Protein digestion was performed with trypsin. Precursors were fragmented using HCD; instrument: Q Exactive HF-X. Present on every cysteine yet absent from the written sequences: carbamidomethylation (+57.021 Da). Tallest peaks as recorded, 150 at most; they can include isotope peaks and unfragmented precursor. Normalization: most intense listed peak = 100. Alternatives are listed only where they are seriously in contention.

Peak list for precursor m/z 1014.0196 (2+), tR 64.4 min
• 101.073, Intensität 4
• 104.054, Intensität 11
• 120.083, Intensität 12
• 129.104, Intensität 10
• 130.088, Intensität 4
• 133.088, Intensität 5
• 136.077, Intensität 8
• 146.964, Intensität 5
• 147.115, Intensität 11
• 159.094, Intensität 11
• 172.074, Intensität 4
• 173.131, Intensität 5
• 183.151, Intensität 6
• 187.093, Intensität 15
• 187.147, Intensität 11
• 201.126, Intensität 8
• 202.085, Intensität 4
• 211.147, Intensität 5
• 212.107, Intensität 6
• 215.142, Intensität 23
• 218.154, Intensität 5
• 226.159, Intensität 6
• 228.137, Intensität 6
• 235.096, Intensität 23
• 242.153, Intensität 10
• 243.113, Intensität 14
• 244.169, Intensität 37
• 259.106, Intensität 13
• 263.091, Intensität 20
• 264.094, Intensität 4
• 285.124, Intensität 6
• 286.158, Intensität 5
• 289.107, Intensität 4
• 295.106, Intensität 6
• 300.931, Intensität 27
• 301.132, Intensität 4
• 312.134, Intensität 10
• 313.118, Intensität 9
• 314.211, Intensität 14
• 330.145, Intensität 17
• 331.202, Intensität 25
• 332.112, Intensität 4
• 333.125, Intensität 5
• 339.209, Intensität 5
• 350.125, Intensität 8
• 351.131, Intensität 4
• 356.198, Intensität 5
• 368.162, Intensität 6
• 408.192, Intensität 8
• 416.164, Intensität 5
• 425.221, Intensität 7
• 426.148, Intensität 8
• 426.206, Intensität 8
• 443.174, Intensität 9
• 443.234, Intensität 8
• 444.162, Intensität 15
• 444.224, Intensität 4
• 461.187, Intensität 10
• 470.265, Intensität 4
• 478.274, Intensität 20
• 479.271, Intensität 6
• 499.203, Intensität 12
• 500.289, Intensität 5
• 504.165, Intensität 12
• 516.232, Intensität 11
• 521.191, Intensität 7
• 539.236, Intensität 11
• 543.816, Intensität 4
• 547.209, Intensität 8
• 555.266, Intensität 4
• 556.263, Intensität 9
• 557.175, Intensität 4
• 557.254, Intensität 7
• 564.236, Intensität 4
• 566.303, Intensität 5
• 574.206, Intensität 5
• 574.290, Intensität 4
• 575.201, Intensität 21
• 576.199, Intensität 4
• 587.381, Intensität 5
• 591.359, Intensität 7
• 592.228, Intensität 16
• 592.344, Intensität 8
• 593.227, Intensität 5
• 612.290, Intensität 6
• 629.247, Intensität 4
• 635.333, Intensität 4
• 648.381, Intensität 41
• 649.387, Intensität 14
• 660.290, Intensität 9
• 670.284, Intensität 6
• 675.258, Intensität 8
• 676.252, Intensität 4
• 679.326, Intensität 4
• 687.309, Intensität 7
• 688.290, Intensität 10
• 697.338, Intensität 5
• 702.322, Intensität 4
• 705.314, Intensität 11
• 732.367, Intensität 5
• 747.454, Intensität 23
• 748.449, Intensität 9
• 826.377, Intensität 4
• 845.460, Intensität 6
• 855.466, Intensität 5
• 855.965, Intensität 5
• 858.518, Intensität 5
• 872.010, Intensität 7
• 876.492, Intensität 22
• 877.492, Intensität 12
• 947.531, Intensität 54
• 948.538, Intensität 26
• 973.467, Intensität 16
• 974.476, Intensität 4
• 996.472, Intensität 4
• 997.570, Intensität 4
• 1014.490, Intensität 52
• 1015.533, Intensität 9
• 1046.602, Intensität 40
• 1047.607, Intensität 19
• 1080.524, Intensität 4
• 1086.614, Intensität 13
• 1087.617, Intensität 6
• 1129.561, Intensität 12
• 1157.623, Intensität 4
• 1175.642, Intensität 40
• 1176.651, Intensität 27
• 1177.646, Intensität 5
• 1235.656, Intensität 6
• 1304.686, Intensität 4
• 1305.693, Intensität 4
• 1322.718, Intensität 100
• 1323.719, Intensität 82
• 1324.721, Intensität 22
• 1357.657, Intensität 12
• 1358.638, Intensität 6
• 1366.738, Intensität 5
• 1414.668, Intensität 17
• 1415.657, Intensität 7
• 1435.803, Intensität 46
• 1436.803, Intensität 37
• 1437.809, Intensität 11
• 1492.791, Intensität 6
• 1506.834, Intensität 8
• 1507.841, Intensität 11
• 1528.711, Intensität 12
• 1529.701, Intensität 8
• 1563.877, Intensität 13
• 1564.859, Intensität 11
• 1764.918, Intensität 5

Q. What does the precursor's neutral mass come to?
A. By the relation M = (m/z − 1.00728) × 2, M is 2026.025 Da.

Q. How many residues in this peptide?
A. 19 residues in total.

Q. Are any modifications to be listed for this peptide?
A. None.

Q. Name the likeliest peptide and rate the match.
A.
#1 MMSNGAIFEVAEVGIFSPK | 99%

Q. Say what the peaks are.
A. 1322.718 = y12 | 1323.719 = y12 13C | 947.531 = y9 | 1435.803 = y13 | 648.381 = y6 | 1175.642 = y11 | 1046.602 = y10 | 1436.803 = y13 13C | 244.169 = y2 | 1176.651 = y11 13C | 948.538 = y9 13C | 331.202 = y3 | 747.454 = y7 | 235.096 = a2 | 1324.721 = y12 13C2 | 876.492 = y8 | 575.201 = b6-NH3 | 263.091 = b2 | 478.274 = y4 | 1047.607 = y10 13C | 330.145 = int. SNGA | 592.228 = b6 | 649.387 = y6 13C | 243.113 = int. NGA | 1563.877 = y15 | 259.106 = int. SNG | 120.083 = immonium F | 504.165 = b5-NH3 | 877.492 = y8 13C | 147.115 = y1 | 104.054 = immonium M | 1437.809 = y13 13C2 | 1507.841 = y14 13C | 705.314 = b7 | 688.290 = b7-NH3 | 242.153 = int. GAI | 129.104 = y1-H2O | 350.125 = b3 | 1506.834 = y14 | 591.359 = y5 | 687.309 = b7-H2O | 521.191 = b5 | 226.159 = y2-H2O | 1177.646 = y11 13C2 | 333.125 = int. MSN | 356.198 = int. NGAI | 593.227 = b6 13C | 172.074 = int. NG | 1305.693 = y12-NH3 | 564.236 = a6 | 332.112 = b3-H2O | 351.131 = b3 13C | 576.199 = b6-NH3 13C | 264.094 = b2 13C | 130.088 = y1-NH3 | 202.085 = int. SN | 1157.623 = y11-H2O

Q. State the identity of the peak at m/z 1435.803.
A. Identity of m/z 1435.803: y13 - the last 13 residues (IFEVAEVGIFSPK), charge 1+.

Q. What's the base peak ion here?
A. The signal at m/z 1322.718 is annotated y12: the last 12 residues (FEVAEVGIFSPK), charge 1+.